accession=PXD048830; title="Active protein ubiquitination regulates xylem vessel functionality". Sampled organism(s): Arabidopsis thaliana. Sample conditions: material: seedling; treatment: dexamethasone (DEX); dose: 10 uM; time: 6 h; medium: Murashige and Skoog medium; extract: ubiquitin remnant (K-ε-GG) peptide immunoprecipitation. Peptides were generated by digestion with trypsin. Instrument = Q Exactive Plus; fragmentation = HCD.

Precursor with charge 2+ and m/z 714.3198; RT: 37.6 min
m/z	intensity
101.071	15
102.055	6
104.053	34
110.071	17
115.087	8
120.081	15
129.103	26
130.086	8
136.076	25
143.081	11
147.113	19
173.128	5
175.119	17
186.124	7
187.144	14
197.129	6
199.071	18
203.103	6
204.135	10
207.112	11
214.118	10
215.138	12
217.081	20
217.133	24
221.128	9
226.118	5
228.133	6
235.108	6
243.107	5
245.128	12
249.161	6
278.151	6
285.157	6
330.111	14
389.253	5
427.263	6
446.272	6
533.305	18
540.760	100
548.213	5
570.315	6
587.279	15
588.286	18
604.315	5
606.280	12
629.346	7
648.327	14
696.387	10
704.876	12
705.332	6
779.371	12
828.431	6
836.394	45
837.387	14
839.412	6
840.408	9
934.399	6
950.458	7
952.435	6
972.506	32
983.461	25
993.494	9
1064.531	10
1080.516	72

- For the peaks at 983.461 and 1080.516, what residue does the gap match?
  Here the gap is 97.055, a match for proline (P) with its residue mass of 97.053.

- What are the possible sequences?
  ESMPFGMDSGK[+114.0429]K
Chance of being right: 99%

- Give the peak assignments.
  [(540.760, "y9++"), (1080.516, "y9"), (836.394, "y7"), (104.053, "Imm-M"), (129.103, "y1-H2O"), (983.461, "y8"), (217.133, "int(PF-CO)"), (217.081, "b2"), (147.113, "y1"), (533.305, "y4"), (199.071, "b2-H2O"), (120.081, "Imm-F"), (330.111, "b3-H2O"), (648.327, "y5"), (779.371, "y6"), (606.280, "y10++"), (245.128, "int(PF)"), (130.086, "y1-NH3"), (446.272, "y3"), (102.055, "a1"), (389.253, "y2")]

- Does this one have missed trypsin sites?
  No, none.